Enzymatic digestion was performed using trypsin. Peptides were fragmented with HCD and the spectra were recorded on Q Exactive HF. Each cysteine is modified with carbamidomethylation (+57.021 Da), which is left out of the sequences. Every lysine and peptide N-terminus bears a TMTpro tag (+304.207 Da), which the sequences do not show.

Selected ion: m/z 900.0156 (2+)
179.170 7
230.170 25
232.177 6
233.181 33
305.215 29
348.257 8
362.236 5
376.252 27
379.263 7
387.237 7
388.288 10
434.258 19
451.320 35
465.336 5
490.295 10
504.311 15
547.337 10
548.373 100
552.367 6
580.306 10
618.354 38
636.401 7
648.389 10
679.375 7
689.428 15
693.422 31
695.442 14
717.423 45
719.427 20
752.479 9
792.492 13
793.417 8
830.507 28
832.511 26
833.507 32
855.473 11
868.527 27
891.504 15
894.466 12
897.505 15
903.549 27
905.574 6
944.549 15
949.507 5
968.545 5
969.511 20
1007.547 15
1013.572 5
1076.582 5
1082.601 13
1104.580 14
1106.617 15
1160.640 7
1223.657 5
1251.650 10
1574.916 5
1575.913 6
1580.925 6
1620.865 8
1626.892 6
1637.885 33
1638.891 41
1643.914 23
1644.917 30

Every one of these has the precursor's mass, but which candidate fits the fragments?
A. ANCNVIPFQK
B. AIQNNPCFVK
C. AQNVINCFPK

It is C, AQNVINCFPK. The matched b and y ions number 3 for A, 2 for B and 14 for C.

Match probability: 0.99
Fragment annotation: 305.215 -> whole tag; 348.257 -> a(1); 376.252 -> b(1); 451.320 -> y(1); 504.311 -> b(2); 548.373 -> y(2); 618.354 -> b(3); 689.428 -> a(4); 695.442 -> y(3); 717.423 -> b(4); 830.507 -> b(5); 855.473 -> y(4); 891.504 -> p-NH3++; 944.549 -> b(6); 969.511 -> y(5); 1076.582 -> a(7); 1082.601 -> y(6); 1104.580 -> b(7); 1223.657 -> a(8); 1251.650 -> b(8)